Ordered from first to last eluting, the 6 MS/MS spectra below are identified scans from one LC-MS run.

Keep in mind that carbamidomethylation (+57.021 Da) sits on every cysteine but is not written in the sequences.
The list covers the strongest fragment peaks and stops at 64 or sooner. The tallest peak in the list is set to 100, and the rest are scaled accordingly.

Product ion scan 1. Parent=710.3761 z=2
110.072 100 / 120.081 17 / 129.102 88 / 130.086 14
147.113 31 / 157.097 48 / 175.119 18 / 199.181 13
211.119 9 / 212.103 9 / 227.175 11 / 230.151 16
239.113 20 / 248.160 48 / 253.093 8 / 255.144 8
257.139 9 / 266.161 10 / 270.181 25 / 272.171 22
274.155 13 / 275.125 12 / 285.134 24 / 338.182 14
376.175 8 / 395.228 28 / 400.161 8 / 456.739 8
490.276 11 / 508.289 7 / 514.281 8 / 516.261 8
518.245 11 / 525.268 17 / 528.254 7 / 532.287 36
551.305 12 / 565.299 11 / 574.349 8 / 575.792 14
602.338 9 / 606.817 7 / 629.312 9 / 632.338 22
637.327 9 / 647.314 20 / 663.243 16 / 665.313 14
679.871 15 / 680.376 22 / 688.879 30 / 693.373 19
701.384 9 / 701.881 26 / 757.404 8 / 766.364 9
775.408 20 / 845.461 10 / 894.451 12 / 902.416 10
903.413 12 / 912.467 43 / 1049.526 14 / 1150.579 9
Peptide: [Carbamyl]-LLTHHKDHFTK - 0.99
Modifications: carbamylation on the N-terminus; Monoisotopic mass: 1418.7419 Da; Protein match: T-complex protein 1 subunit beta (CCT2, P78371); Position in protein: 171-181; Taxon: Homo sapiens; Precursor neutral mass: 1418.738 Da
Identified fragments:
ion	m/z
immonium H	110.072
a1	129.102
b1	157.097
y2	248.160
y7	912.467
y4	532.287
y1	147.113
y3	395.228
b2	270.181
int. HF	285.134
y10^2	632.338
y5	647.314
int. TH	239.113
y6	775.408
y8^2	525.268
immonium F	120.081
y2-H2O	230.151
y1-NH3	130.086
y9^2	575.792
y8	1049.526
int. HH	275.125
y7-H2O	894.451
b4-H2O	490.276
int. HHKD	518.245
int. HK	266.161
int. HF-CO	257.139
int. TH-CO	211.119
b10^2	637.327
y9	1150.579
y7^2	456.739
y8-H2O^2	516.261
y4-H2O	514.281
int. DH	253.093
int. THH	376.175
int. DHF	400.161
y6-H2O	757.404
int. KDHF	528.254
b4	508.289

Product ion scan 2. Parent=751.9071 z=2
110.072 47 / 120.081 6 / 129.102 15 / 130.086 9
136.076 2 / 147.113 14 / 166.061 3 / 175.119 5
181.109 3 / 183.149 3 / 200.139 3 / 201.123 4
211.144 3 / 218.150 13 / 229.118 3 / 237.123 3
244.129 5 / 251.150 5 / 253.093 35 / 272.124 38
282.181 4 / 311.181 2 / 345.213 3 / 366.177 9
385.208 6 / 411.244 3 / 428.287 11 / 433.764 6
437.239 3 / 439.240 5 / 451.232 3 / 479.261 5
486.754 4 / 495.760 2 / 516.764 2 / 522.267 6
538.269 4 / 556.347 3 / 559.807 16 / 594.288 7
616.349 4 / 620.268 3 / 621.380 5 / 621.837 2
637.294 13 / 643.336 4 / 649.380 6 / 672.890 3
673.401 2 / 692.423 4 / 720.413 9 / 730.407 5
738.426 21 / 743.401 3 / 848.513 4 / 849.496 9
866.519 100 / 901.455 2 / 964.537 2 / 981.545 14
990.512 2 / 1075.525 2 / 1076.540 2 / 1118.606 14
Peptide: [Carbamyl]-DIIHDPGRGAPLAK - 0.99
Modifications: carbamylation on the N-terminus; Monoisotopic mass: 1501.8001 Da; Protein match: Large ribosomal subunit protein uL2 (RPL8, P62917); Position in protein: 47-60; Taxon: Homo sapiens; Precursor neutral mass: 1501.800 Da
Identified fragments:
ion	m/z
y9	866.519
immonium H	110.072
b2	272.124
int. HD	253.093
y11^2	559.807
y1-H2O	129.102
y10	981.545
y11	1118.606
y1	147.113
b5	637.294
y2	218.150
y4	428.287
int. IHD	366.177
y9-NH3	849.496
y1-NH3	130.086
y9^2	433.764
b3	385.208
b4	522.267
int. IH	251.150
a2	244.129
int. IIHD	479.261
int. PGRGA	439.240
y12^2	616.349
b10^2	538.269
y2-NH3	201.123
int. APL	282.181
b12^2	643.336
int. PL	211.144
y13^2	672.890
prec-NH3^2	743.401
int. PL-CO	183.149
y2-H2O	200.139
y6	556.347
b10	1075.525
int. PGR	311.181

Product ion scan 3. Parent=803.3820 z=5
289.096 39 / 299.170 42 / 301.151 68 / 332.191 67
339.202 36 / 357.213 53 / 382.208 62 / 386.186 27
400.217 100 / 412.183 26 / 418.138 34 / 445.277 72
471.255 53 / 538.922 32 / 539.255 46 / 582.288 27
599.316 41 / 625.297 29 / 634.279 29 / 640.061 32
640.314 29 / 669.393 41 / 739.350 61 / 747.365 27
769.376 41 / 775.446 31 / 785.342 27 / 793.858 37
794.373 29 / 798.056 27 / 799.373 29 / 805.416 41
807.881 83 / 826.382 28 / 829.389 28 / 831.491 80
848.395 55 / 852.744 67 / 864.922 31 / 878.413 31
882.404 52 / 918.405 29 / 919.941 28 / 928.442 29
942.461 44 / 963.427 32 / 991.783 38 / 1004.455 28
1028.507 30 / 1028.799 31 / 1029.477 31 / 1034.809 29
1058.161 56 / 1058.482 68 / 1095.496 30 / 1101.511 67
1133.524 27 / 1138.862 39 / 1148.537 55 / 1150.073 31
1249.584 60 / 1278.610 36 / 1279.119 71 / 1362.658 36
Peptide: [Carbamyl]-EKVAQLEAQCQEPCKDTVQIHDITGKDCQDIANK - 0.99
Modifications: carbamylation on the N-terminus; Monoisotopic mass: 4011.8725 Da; Protein match: Fibrinogen gamma chain (FGG, P02679); Position in protein: 152-185; Taxon: Homo sapiens; Precursor neutral mass: 4011.874 Da
Identified fragments:
ion	m/z
b3	400.217
y14^2	807.881
y4	445.277
y22^2+i	1279.119
b2	301.151
y3	332.191
y22^3	852.744
b3-H2O	382.208
y13^2	739.350
y11	1249.584
y27^3	1058.161
y7	848.395
y10	1148.537
b4	471.255
y14^3+i	539.255
int. VAQ	299.170
b5	599.316
int. QC	289.096
y29^3	1138.862
y25^3	991.783
y12	1362.658
y22^2	1278.610
int. CQE	418.138
y8	963.427
y14^3	538.922
y20^2	1150.073
y18^2	1028.507
y16^2	928.442
y11^2	625.297
y14-NH3^2	799.373
y16-NH3^2	919.941
b5-NH3	582.288
int. PCK	386.186

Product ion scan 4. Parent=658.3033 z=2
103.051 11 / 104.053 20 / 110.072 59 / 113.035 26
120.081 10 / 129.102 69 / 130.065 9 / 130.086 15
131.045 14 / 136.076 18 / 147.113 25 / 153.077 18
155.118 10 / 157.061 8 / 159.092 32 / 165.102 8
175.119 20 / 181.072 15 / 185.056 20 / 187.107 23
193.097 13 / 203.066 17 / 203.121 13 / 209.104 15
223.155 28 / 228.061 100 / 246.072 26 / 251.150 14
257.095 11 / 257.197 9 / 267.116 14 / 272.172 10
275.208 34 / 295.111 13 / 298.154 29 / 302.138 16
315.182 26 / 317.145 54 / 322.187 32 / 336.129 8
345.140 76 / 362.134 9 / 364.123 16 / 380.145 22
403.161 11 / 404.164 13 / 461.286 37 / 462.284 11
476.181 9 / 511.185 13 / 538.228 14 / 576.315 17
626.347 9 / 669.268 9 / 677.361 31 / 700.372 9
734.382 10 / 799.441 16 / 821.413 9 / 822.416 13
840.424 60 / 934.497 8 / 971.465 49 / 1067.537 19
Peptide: [Carbamyl]-SDVMYTDWKK - 0.99
Modifications: carbamylation on the N-terminus; Monoisotopic mass: 1314.5914 Da; Protein match: Alpha-1-acid glycoprotein 2 (ORM2, P19652); Position in protein: 171-180; Taxon: Homo sapiens; Precursor neutral mass: 1314.592 Da
Identified fragments:
ion	m/z
b2-H2O	228.061
b3	345.140
y1-H2O	129.102
y6	840.424
a3	317.145
y7	971.465
y3	461.286
y2	275.208
immonium W	159.092
y5	677.361
b2	246.072
int. WK	315.182
y1	147.113
int. YTD	380.145
immonium M	104.053
immonium Y	136.076
y4	576.315
y1-NH3	130.086
int. MY-CO	267.116
b1	131.045
y6-H2O	822.416
int. MYTD	511.185
int. MY	295.111
int. TDW	403.161
a1	103.051
int. YTD-H2O	362.134
b4	476.181
y2-H2O	257.197

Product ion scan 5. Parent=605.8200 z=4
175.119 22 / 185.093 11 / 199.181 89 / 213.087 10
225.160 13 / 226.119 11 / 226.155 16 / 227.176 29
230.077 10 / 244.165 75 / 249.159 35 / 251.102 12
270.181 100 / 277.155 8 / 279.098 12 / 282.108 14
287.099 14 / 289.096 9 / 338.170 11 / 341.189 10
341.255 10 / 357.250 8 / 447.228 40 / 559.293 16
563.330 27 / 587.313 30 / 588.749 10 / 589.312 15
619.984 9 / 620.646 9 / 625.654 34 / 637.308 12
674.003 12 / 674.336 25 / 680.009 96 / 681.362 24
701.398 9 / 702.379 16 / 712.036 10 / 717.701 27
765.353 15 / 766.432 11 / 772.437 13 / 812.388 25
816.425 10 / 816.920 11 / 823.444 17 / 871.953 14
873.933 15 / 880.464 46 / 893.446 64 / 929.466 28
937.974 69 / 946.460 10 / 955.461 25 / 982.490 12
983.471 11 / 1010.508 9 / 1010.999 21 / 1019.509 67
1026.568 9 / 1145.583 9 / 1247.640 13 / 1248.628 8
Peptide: [Carbamyl]-LLIYDNNKRPSGIPDRFSGSK - 0.99
Modifications: carbamylation on the N-terminus; Monoisotopic mass: 2419.2608 Da; Protein match: Immunoglobulin lambda variable 1-51 (IGLV1-51, P01701); Position in protein: 66-86; Taxon: Homo sapiens; Precursor neutral mass: 2419.251 Da
Identified fragments:
ion	m/z
b2	270.181
y18^3	680.009
int. LI-CO	199.181
y17^2	937.974
y18^2	1019.509
y8	893.446
y16^2	880.464
y8^2	447.228
int. IY-CO	249.159
y17^3	625.654
int. LI	227.176
y17-NH3^2	929.466
y19^3	717.701
y6	681.362
y18-NH3^2	1010.999
y15^2	823.444
y13^2	702.379
y16-NH3^2	871.953
y12	1247.640
int. YD	279.098
int. YD-CO	251.102
int. PS	185.093
y6^2	341.189
int. DN	230.077
int. PD	213.087
y18-H2O^2	1010.508
int. IY	277.155

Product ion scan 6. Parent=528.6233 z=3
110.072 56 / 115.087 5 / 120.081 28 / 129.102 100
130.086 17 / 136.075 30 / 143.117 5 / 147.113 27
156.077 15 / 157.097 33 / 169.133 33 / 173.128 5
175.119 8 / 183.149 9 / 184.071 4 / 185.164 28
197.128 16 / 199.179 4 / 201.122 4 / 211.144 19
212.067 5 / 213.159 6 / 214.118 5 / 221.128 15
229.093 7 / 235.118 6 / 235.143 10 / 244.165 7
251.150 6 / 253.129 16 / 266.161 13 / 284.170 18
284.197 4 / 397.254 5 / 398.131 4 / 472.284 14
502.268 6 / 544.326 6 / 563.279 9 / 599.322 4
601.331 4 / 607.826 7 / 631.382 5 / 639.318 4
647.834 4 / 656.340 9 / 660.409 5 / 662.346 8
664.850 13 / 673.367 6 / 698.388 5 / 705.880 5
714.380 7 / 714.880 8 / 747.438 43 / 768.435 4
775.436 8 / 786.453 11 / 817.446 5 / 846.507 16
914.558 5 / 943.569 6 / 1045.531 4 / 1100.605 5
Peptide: [Carbamyl]-LVNNGEKLEFLHK - 0.99
Modifications: carbamylation on the N-terminus; Monoisotopic mass: 1582.8467 Da; Protein match: Splicing factor 3B subunit 3 (SF3B3, Q15393); Position in protein: 930-942; Taxon: Homo sapiens; Precursor neutral mass: 1582.848 Da
Identified fragments:
ion	m/z
a1	129.102
immonium H	110.072
b1	157.097
immonium F	120.081
y1	147.113
y2	284.170
y1-NH3	130.086
y2-H2O	266.161
y11^2	664.850
y6	786.453
y5-NH3	656.340
y12^2+i	714.880
int. NN	229.093
y12^2	714.380
y10^2	607.826
y5	673.367
y4	544.326
int. LH	251.150
int. VN	214.118
y7	914.558
y3	397.254
y9	1100.605
y12-NH3^2	705.880
y6-H2O	768.435
y10-NH3^2	599.322

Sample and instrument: Sample organism: Homo sapiens. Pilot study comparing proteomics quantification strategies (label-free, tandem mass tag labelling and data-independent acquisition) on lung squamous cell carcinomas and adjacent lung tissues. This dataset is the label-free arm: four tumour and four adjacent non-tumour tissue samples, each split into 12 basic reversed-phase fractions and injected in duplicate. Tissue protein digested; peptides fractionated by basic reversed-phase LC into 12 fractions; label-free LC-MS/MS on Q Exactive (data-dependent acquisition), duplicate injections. Recorded for this sample: material: lung tissue; clinical group: lung squamous cell carcinoma tumor; method: label-free LC-MS/MS, Q Exactive, basic reversed-phase fractionation; fraction: bRPLC fraction 09. Proteins were cut into peptides with trypsin. Fragment ions were generated by HCD.